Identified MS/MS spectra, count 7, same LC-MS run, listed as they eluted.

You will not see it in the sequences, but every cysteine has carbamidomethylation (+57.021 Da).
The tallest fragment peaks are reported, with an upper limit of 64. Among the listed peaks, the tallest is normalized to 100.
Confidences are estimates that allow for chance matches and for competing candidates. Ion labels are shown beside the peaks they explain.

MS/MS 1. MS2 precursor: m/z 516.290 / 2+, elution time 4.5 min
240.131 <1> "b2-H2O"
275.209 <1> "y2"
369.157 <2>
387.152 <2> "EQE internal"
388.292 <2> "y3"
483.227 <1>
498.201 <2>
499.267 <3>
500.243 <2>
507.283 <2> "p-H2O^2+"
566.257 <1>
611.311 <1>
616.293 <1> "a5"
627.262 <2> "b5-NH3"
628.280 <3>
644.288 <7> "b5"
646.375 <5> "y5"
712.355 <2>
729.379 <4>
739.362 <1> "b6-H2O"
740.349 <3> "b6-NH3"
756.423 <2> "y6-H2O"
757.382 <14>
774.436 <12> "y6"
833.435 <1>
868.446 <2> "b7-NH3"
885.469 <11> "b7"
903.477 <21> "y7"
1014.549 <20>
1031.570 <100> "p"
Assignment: KEQEELKK
Certainty: confident, 99%
From protein: U2 snRNP-associated SURP motif-containing protein (U2surp, Q6NV83); Organism: Mus musculus; Stretches of unproven order: none

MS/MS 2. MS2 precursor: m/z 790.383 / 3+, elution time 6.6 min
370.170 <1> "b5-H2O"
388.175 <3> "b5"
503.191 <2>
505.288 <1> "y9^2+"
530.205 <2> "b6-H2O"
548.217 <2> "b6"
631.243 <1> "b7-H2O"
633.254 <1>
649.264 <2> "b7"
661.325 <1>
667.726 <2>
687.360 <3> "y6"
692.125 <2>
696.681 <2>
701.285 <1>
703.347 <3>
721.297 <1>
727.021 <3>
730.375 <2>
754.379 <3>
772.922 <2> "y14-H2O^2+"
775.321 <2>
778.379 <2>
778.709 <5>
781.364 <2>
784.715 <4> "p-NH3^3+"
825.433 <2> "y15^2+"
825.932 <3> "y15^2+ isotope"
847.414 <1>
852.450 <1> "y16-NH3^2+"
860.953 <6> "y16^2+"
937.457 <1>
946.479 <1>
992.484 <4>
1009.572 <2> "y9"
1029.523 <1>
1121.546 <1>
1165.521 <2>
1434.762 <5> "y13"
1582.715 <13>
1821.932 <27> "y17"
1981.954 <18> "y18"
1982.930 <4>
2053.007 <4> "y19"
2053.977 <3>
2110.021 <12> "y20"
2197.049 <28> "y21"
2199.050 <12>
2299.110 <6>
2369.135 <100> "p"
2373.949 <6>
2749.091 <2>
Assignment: ATSGACTASQPQEAPPKPAEDKK
Certainty: probable, 90%
From protein: Putative lipid scramblase CLPTM1 (Clptm1, Q8VBZ3); Organism: Mus musculus; Stretches of unproven order: A1-T2, S9-Q10, P11-A14, P15-K17, P18-K23

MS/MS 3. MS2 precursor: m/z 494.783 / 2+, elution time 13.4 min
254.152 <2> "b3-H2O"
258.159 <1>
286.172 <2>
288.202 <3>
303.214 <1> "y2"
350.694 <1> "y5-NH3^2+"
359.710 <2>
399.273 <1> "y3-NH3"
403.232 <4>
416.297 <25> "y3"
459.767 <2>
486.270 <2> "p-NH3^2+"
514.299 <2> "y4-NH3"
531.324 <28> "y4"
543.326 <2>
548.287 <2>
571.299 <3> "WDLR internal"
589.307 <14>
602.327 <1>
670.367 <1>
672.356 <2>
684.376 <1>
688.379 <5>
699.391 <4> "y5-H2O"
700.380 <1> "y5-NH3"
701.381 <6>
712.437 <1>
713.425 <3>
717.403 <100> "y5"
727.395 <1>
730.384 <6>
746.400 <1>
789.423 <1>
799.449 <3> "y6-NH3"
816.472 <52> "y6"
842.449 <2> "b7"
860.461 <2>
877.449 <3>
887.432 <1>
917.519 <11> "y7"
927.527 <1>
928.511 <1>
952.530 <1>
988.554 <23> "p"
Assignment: ATVWDLRK
Certainty: confident, 99%
From protein: Protein transport protein Sec31A (Sec31a, Q3UPL0); Organism: Mus musculus; Stretches of unproven order: none

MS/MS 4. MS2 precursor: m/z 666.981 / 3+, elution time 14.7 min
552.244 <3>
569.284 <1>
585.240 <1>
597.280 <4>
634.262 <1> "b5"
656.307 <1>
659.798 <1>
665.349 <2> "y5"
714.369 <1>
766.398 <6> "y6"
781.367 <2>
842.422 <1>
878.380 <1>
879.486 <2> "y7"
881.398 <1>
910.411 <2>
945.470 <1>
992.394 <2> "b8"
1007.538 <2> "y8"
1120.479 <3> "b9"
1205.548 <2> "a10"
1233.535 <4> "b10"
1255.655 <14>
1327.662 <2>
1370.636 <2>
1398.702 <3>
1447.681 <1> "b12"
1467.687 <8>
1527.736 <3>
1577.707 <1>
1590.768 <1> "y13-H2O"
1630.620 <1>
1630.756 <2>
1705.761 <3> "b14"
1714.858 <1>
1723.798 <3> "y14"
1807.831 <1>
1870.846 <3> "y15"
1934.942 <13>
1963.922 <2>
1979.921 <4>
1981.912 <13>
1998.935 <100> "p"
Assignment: KM[+15.9949]DQDKDDQITLEEFK
Certainty: probable, 90%
From protein: Hippocalcin-like protein 4 (Hpcal4, Q8BGZ1); Organism: Mus musculus; Stretches of unproven order: D3-D5, K6-D8, F15-K16

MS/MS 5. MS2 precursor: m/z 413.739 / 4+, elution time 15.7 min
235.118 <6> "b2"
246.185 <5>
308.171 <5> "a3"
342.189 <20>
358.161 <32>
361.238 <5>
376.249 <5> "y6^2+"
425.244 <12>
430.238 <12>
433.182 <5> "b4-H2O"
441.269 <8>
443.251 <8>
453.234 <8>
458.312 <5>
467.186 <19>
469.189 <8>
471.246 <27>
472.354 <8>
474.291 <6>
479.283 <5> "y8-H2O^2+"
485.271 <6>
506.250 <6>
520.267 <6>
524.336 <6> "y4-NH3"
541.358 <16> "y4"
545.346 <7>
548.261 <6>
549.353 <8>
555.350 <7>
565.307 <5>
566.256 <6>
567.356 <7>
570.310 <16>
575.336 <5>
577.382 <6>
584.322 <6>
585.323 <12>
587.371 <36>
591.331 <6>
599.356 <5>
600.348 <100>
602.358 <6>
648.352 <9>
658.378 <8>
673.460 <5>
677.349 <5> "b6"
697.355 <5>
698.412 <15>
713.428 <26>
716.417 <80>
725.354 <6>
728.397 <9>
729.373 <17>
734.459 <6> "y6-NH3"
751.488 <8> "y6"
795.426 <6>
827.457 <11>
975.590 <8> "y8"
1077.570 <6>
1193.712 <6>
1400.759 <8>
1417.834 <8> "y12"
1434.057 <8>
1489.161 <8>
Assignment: HPTDLLSHPLPLRR
Certainty: probable, 90%
From protein: Protein bassoon (Bsn, O88737); Organism: Mus musculus; Stretches of unproven order: H1-P2, T3-L6, S7-H8, P9-L10, P11-R14

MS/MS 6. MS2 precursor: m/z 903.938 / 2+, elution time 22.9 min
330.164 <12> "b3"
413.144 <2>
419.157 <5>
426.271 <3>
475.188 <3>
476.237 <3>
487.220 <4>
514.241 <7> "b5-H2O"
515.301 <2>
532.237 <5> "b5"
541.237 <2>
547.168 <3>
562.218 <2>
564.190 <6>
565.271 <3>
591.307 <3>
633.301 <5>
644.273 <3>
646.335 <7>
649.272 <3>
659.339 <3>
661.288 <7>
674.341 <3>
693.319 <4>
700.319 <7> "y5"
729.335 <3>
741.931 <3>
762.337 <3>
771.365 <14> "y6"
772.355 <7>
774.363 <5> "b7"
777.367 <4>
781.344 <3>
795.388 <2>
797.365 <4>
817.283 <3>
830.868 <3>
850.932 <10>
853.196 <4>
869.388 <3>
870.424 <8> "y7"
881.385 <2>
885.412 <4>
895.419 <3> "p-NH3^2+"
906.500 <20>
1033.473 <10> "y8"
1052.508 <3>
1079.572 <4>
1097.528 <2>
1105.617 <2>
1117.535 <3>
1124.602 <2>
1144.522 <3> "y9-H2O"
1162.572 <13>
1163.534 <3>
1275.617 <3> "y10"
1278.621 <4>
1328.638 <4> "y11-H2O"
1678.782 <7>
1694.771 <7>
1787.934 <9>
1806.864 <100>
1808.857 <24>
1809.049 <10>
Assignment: ITDMALEYVACDLHR
Certainty: probable, 90%
From protein: F-box/LRR-repeat protein 16 (Fbxl16, A2RT62); Organism: Mus musculus; Stretches of unproven order: I1-D3, M4-A5, L6-E7, C11-R15

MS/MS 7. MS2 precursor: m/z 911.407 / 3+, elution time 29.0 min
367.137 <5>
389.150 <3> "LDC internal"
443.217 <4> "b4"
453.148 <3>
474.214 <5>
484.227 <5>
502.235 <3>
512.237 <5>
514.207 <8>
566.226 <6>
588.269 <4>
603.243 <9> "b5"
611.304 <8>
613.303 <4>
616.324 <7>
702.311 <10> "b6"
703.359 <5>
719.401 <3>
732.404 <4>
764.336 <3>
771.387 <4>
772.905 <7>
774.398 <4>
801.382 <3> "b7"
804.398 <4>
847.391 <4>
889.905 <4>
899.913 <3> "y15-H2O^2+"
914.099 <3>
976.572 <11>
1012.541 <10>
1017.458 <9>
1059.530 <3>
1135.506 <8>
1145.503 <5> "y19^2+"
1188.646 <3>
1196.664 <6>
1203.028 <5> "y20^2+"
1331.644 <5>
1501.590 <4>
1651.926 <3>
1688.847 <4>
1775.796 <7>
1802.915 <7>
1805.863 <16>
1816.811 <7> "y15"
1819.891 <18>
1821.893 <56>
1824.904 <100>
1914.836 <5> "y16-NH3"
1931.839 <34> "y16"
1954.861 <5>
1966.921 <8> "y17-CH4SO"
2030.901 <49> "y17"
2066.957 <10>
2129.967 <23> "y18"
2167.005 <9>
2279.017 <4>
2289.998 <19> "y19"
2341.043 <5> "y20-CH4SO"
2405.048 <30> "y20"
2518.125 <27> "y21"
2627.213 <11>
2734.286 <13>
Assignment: DVLDCVVDEM[+15.9949]DFSAM[+15.9949]ELDEALRK
Certainty: probable, 90%
From protein: IQ motif and SEC7 domain-containing protein 1 (Iqsec1, Q8R0S2); Organism: Mus musculus; Stretches of unproven order: D1-V2, E9-K23

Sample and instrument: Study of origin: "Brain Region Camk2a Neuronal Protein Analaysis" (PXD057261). Taxon: Mus musculus. Camk2a+ excitatory neurons in mice were labelled in vivo with a cell-type-specific BONCAT tool (mutant PheRS expressed under Camk2a-Cre), brain regions were dissected, and labelled nascent proteins were enriched and analysed by LC-MS. These runs compare cortex from a BONCAT transgenic mouse with a wild-type background control to identify labelled neuronal proteins. Conditions of this sample: extract: BONCAT-labelled protein enrichment (DBCO beads). Digest: trypsin. Source instrument: timsTOF Pro.